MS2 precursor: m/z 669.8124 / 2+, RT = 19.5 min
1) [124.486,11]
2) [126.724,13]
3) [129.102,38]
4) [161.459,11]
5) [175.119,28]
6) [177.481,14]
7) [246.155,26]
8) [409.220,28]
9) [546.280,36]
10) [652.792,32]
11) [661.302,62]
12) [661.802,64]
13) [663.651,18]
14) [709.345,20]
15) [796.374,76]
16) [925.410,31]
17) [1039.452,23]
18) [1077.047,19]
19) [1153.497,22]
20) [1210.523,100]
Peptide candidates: {"KGNNESYHYAR": "very high"}
Modified residues: none
Chemical formula: C57H83N19O19
Theoretical neutral mass: 1337.6113 Da
Error: -0.8 ppm
Explained intensity: 77%
Source protein: 1,4-alpha-glucan-branching enzyme (GBE1, Q04446)
Residues: 554-564
Protein's organism: Homo sapiens
Precursor neutral mass: 1337.610 Da
Order not shown by the fragments: none
Peaks accounted for: 175.119 (y1), 246.155 (y2), 409.220 (y3), 546.280 (y4), 709.345 (y5), 796.374 (y6), 925.410 (y7), 1039.452 (y8), 1153.497 (y9), 1210.523 (y10), 661.302 (precursor-NH3(2+)), 661.802 (precursor-NH3(2+) 13C)

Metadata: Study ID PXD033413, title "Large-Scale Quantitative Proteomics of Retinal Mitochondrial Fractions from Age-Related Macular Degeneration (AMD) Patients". Sample from Homo sapiens. Sample conditions: material: retinal pigment epithelium, organelle-enriched fraction; clinical group: no AMD (Minnesota Grading System stage 1). The proteins had been digested by trypsin. The spectra were recorded on Orbitrap Fusion Lumos.